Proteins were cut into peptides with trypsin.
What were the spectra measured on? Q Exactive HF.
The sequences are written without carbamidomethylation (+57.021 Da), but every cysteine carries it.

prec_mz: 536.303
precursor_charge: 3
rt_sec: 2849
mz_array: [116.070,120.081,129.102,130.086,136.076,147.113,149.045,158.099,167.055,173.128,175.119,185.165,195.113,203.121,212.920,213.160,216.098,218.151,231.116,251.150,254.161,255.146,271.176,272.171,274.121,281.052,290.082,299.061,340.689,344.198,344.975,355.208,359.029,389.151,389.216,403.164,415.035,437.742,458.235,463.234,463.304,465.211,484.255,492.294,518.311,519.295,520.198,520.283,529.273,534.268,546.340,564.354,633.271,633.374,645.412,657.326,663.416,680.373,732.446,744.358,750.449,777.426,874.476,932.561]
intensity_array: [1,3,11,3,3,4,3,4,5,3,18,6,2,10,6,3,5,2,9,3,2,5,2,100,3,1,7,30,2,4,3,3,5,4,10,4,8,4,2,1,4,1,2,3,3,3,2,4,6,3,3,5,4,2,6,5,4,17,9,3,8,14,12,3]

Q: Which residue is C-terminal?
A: Arginine, R.

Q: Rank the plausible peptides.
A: {"VIIHTVSISQAADPR": 0.99}

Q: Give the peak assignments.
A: 175.119 = y(1), 272.171 = y(2), 458.235 = y(4), 529.273 = y(5), 657.326 = y(6), 744.358 = y(7), 213.160 = b(2), 463.304 = b(4), 564.354 = b(5), 663.416 = b(6), 750.449 = b(7), 254.161 = y(2)-H2O, 255.146 = y(2)-NH3, 546.340 = b(5)-H2O, 645.412 = b(6)-H2O, 732.446 = b(7)-H2O, 932.561 = b(9)-H2O, 185.165 = a(2), 216.098 = int(SQ), 251.150 = int(IH)

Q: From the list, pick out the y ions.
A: y1, y2, y4, y5, y6 and y7.

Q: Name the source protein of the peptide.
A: VWFA domain-containing protein (DPMN_143807, A0A9D4JKC9), residues 433 to 447.

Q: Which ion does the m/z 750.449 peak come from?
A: Ion: b(7). m/z: 750.449. Corresponds to the first 7 residues (VIIHTVS), charge 1+.